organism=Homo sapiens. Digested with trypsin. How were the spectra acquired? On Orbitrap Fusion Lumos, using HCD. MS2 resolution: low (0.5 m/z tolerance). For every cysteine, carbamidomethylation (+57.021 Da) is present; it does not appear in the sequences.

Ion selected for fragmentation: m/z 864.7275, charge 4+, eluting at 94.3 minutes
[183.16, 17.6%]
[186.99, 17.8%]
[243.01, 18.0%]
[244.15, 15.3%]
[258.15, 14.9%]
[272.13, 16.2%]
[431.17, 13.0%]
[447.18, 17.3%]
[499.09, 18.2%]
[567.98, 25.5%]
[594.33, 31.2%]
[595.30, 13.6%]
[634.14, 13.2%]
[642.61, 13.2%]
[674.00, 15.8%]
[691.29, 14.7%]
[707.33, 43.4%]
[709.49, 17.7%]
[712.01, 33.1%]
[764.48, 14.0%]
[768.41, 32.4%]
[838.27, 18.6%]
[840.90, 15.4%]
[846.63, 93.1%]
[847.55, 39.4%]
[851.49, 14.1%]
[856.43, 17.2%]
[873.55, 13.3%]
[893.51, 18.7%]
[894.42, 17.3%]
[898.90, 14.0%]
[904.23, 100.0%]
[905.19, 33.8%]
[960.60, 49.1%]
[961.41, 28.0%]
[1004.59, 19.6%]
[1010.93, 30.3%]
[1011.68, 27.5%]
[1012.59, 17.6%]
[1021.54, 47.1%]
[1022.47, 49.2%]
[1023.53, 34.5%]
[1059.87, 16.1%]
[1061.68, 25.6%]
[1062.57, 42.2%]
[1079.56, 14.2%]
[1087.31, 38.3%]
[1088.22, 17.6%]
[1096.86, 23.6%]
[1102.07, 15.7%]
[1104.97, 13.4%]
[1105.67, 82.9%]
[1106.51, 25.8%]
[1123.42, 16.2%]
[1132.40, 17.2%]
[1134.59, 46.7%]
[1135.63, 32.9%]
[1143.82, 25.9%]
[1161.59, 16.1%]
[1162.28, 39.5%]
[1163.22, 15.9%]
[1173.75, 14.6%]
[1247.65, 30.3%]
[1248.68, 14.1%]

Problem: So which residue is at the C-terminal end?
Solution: Arginine (R)

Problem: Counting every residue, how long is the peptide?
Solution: Length: 31 residues.

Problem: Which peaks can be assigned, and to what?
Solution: 712.01 is y12²⁺ | 768.41 is y13²⁺ | 846.63 is y15²⁺ | 904.23 is y16²⁺ | 960.60 is y17²⁺ | 1010.93 is y18²⁺ | 1061.68 is y19²⁺ | 1104.97 is y20²⁺ | 1161.59 is y21²⁺ | 594.33 is b5 | 707.33 is b6 | 764.48 is b7 | 893.51 is b8 | 447.18 is b8²⁺ | 1021.54 is b9 | 1134.59 is b10 | 567.98 is b10²⁺ | 1247.65 is b11 | 1079.56 is y9-NH3 | 595.30 is b5 M+1 | 1135.63 is b10 M+1 | 1248.68 is b11 M+1

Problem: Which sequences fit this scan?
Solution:
1) HLTEILGEQLLSTTLDGVLPTQLPSPEELRR (confidence 0.99)

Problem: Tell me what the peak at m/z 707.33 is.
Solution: The ion b6 gives the peak at m/z 707.33; it corresponds to the first 6 residues (HLTEIL), charge 1+.

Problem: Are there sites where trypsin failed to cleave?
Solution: 1, after R30.